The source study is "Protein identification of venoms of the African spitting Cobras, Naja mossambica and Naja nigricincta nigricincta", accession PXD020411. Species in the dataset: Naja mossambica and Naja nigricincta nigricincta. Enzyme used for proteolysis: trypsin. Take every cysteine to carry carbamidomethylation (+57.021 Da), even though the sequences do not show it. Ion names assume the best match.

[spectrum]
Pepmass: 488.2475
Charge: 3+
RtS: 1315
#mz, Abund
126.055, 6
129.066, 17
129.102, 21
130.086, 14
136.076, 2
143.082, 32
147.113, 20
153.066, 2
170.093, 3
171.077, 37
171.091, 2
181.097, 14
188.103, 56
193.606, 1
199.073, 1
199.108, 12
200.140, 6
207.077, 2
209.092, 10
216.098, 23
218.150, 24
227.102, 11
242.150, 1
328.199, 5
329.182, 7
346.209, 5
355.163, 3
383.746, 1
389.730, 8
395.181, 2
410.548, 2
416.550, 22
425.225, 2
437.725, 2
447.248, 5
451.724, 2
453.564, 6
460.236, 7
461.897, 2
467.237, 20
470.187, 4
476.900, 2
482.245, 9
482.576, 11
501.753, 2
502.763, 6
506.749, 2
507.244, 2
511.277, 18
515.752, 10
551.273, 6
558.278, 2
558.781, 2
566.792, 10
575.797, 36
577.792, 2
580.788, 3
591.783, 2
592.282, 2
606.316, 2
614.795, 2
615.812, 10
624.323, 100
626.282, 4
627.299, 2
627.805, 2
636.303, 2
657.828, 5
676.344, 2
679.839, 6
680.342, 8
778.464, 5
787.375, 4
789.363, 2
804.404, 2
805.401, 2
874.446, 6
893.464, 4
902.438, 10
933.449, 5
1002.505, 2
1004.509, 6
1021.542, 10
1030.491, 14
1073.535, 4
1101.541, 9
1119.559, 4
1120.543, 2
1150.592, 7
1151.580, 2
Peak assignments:
m/z 147.113: y1 +K
m/z 218.150: y2 +A
m/z 346.209: y3 +Q
m/z 778.464: y6 +RYL
m/z 389.730: y6++
m/z 447.248: y7++ +D
m/z 1021.542: y8 +Q
m/z 511.277: y8++
m/z 1150.592: y9 +E
m/z 575.797: y9++
m/z 624.323: y10++ +P
m/z 416.550: y10+++
m/z 216.098: b2 +NT
m/z 129.102: y1-H2O
m/z 130.086: y1-NH3
m/z 200.140: y2-H2O
m/z 328.199: y3-H2O
m/z 329.182: y3-NH3
m/z 1004.509: y8-NH3
m/z 502.763: y8-NH3++
m/z 566.792: y9-H2O++
m/z 615.812: y10-NH3++
m/z 199.073: b2-NH3
m/z 188.103: a2
m/z 482.245: p-H2O+++
m/z 482.576: p-NH3+++
m/z 181.097: internal TP-H2O
m/z 199.108: internal TP
m/z 209.092: internal PE-H2O
m/z 227.102: internal PE
m/z 242.150: internal LQ
m/z 355.163: internal PEQ
m/z 470.187: internal PEQD
m/z 136.076: immonium Y
Putative peptide: NTPEQDRYLQAK - confident
Modifications: none | Monoisotopic mass: 1461.7212 Da | Precursor error: -0.4 ppm | Intensity explained: 63% | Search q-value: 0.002